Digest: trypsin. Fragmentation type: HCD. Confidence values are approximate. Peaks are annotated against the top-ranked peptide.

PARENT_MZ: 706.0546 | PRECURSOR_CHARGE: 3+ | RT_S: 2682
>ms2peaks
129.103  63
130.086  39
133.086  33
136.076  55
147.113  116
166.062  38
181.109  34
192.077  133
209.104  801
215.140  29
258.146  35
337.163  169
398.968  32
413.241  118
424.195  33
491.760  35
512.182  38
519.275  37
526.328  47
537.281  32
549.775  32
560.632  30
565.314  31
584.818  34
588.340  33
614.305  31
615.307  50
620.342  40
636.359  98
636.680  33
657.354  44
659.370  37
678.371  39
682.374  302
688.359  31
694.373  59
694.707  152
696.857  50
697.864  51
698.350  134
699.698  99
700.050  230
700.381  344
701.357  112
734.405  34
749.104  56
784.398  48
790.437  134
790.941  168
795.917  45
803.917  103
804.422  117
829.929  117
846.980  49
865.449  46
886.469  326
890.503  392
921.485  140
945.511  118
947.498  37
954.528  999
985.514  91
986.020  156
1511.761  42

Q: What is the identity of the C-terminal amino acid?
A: It is lysine (K).

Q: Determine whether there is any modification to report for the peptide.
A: No.

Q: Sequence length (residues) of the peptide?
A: The peptide has 18 residues.

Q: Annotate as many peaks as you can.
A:
* 129.103 = y1-H2O
* 130.086 = y1-NH3
* 147.113 = y1
* 181.109 = a2
* 209.104 = b2
* 215.140 = int LT
* 258.146 = y2-NH3
* 337.163 = b3
* 424.195 = b4
* 491.760 = y8^2+
* 519.275 = b5-H2O
* 537.281 = b5
* 588.340 = y5
* 636.359 = b11^2+
* 659.370 = y6
* 682.374 = y17^3+
* 700.050 = precursor-H2O^3+
* 700.381 = precursor-NH3^3+
* 790.437 = y13^2+
* 790.941 = y13^2+ isotope
* 846.980 = y14^2+
* 890.503 = y15^2+
* 921.485 = b16^2+
* 945.511 = y16-H2O^2+
* 954.528 = y16^2+
* 985.514 = b17^2+
* 986.020 = b17^2+ isotope
* 1511.761 = b13-NH3

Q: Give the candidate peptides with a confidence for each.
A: {"AHQSILTQRVHWAEALQK": "very high, 99%"}